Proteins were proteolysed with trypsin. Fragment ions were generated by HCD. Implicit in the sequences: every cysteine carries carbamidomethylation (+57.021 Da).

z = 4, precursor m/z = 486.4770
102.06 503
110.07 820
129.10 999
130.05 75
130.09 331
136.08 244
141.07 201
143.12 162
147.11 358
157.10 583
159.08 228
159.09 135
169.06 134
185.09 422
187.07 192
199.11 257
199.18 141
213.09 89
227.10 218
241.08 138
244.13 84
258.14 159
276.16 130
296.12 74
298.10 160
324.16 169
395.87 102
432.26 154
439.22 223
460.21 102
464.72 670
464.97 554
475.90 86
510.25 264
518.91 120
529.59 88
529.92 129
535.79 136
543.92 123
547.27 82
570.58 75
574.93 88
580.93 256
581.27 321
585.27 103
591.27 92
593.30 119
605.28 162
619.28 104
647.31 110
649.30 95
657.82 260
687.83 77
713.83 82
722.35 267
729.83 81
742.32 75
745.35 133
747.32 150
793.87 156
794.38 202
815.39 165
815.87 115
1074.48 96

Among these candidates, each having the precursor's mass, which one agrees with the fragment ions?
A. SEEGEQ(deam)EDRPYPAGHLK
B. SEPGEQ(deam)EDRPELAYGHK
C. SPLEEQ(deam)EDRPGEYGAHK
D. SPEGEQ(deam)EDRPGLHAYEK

Option D.

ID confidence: 98%
Explained peaks:
  129.10 y1-H2O
  110.07 immonium H
  464.72 y16^4
  157.10 a2
  464.97 y16^4+i
  102.06 immonium E
  185.09 b2
  147.11 y1
  130.09 y1-NH3
  722.35 y12^2
  510.25 y4
  657.82 y11^2
  136.08 immonium Y
  439.22 y3
  324.16 y5^2
  815.39 y14^2
  258.14 y2-H2O
  535.79 y9^2
  276.16 y2
  543.92 y14^3
  593.30 y10^2
  647.31 y5
  619.28 y16^3
  395.87 y10^3
  713.83 y12-NH3^2
  296.12 b3-H2O